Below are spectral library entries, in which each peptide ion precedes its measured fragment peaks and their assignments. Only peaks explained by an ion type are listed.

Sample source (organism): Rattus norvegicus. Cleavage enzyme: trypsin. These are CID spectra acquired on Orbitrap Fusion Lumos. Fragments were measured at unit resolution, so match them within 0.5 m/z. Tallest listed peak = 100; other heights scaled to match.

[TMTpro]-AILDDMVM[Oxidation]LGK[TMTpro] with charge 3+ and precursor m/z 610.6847
[508.35]=100.00 = y2
[662.16]=51.12 = b9(2+)
[531.73]=46.88 = b7(2+)
[509.32]=33.03 = y2 M+1
[621.40]=32.20 = y3
[690.68]=30.52 = b10(2+)
[451.36]=29.54 = y1
[384.92]=21.26 = y4(2+)
[596.56]=20.51 = b8-H2O(2+)
[963.49]=16.19 = b6
[482.50]=16.17 = b6(2+)
[1062.55]=13.18 = b7
[622.40]=12.84 = y3 M+1
[964.51]=12.70 = b6 M+1
[768.47]=11.50 = y4
[832.47]=9.72 = b5
[557.33]=8.50 = y7(2+)
[452.31]=6.95 = y1 M+1
[769.42]=6.43 = y4 M+1
[602.39]=6.07 = b3
[833.45]=5.41 = b5 M+1
[1044.58]=4.43 = b7-H2O
[490.28]=3.60 = y2-H2O
[717.45]=3.04 = b4
[376.28]=2.91 = b1
[489.36]=2.44 = b2
P(correct): 0.99

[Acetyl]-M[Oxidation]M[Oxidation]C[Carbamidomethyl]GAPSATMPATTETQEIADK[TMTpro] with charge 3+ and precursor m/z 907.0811
[1048.19]=100.00 = y17(2+)
[625.16]=31.55 = b5
[804.44]=20.04 = y12(2+)
[637.38]=19.79 = y3
[566.30]=19.47 = y2
[554.09]=16.27 = b4
[451.36]=15.21 = y1
[1039.10]=14.18 = y17-H2O(2+)
[1094.38]=11.93 = b10-H2O
[750.41]=8.76 = y4
[691.41]=5.92 = b13(2+)
[548.32]=5.24 = y2-H2O
[626.23]=5.21 = b5 M+1
[1095.34]=4.82 = b10-H2O M+1
[751.45]=4.56 = y4 M+1
P(correct): 0.99

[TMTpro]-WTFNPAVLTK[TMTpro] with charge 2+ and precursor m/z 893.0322
[853.46]=100.00 = b4
[932.58]=90.53 = y6
[665.46]=66.43 = y3
[1120.60]=53.85 = b7
[884.16]=43.34 = precursor-H2O(2+)
[451.32]=41.61 = y1
[552.32]=36.81 = y2
[1233.66]=33.25 = b8
[1294.73]=32.28 = y9
[1046.67]=29.88 = y7
[491.32]=25.44 = b1
[739.40]=25.41 = b3
[1021.56]=22.98 = b6
[764.50]=20.85 = y4
[592.34]=17.93 = b2
[854.43]=17.54 = b4 M+1
[933.61]=17.50 = y6 M+1
[1193.72]=15.73 = y8
[1121.61]=14.92 = b7 M+1
[1334.72]=13.68 = b9
[463.33]=11.07 = a1
[835.41]=10.16 = b4-H2O
[825.51]=9.66 = a4
[721.36]=8.69 = b3-H2O
[740.31]=8.56 = b3 M+1
[1047.70]=7.80 = y7 M+1
[1092.67]=7.72 = a7
[1295.74]=7.59 = y9 M+1
[1004.62]=7.39 = b6-NH3
[1234.71]=7.08 = b8 M+1
[666.48]=6.90 = y3 M+1
[950.44]=6.79 = b5
P(correct): 0.99